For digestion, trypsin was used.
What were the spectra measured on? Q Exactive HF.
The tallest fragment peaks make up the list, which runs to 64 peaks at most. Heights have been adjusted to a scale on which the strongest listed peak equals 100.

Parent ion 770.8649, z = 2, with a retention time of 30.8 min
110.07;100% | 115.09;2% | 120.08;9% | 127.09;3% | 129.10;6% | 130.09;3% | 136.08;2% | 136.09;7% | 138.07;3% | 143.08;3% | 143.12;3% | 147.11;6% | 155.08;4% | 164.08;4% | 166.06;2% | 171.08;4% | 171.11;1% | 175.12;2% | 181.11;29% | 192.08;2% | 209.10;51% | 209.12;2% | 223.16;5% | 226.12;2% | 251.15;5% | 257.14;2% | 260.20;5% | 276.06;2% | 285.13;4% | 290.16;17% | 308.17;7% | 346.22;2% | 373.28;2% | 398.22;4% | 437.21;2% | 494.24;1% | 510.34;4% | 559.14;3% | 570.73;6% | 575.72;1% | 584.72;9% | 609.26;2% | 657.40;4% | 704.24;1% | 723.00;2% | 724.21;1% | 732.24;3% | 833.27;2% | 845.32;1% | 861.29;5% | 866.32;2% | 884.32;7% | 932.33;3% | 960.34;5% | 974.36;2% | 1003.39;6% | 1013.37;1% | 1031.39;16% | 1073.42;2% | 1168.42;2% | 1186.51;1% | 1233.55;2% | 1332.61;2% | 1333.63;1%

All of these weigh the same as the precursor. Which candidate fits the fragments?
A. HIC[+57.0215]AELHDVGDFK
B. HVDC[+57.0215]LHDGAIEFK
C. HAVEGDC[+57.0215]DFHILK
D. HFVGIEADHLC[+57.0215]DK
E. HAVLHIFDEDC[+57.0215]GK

Candidate C: HAVEGDC[+57.0215]DFHILK. Number of matched b and y ions: 2 for A, 1 for B, 15 for C, 2 for D and 5 for E.

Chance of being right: 99%
Fragment matches:
| m/z | ion |
|---|---|
| 110.07 | Imm-H |
| 120.08 | Imm-F |
| 129.10 | y1-H2O |
| 130.09 | y1-NH3 |
| 143.12 | int. AV-CO |
| 147.11 | y1 |
| 171.11 | int. AV |
| 181.11 | a2 |
| 209.10 | b2 |
| 223.16 | int. HI-CO |
| 251.15 | int. HI |
| 257.14 | int. FH-CO |
| 260.20 | y2 |
| 276.06 | int. DC[+57.0215] |
| 285.13 | int. FH |
| 290.16 | b3-H2O |
| 308.17 | b3 |
| 373.28 | y3 |
| 398.22 | int. FHI |
| 437.21 | b4 |
| 494.24 | b5 |
| 510.34 | y4 |
| 575.72 | b10-H2O^2 |
| 584.72 | b10^2 |
| 609.26 | b6 |
| 657.40 | y5 |
| 866.32 | b8-H2O |
| 884.32 | b8 |
| 1003.39 | a9 |
| 1013.37 | b9-H2O |
| 1031.39 | b9 |
| 1233.55 | y10 |
| 1332.61 | y11 |